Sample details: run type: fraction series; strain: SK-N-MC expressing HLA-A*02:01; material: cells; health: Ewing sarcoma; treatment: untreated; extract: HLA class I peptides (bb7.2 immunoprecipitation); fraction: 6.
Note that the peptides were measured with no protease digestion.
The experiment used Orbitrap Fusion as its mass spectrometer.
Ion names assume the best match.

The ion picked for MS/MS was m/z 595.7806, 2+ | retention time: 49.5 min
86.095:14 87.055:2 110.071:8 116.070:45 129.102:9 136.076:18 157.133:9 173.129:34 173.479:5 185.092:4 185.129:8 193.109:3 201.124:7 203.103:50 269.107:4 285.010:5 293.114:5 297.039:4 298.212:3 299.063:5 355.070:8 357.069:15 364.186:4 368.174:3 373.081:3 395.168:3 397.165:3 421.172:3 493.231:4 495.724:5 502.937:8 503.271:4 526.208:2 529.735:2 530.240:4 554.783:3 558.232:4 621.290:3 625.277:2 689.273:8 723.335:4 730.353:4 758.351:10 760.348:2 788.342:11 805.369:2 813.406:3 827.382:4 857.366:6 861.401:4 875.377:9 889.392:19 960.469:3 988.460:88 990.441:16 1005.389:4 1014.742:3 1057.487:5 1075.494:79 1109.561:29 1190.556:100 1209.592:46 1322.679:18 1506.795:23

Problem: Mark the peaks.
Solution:
mz,ion
86.095,imm(L/I)
110.071,imm(H)
116.070,y1
136.076,imm(Y)
173.129,a2
185.092,y2-H2O
201.124,b2
203.103,y2
269.107,HM internal
293.114,YE internal
364.186,b3
368.174,HMV internal
395.168,EQH internal
397.165,QHM internal
421.172,YEQ internal
493.231,b4
495.724,y8²⁺
526.208,EQHM internal
529.735,b9-NH3²⁺
558.232,YEQH internal
621.290,b5
730.353,a6
758.351,b6
827.382,y7
861.401,a7
889.392,b7
960.469,a8
988.460,b8
990.441,y8
1057.487,b9-H2O
1075.494,b9
1190.556,parent

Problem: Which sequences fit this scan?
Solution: SLYEQHMVSP [very high, 99%]

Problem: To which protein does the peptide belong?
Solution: SLIT and NTRK-like protein 6 (SLITRK6, Q9H5Y7), residues 676 to 685.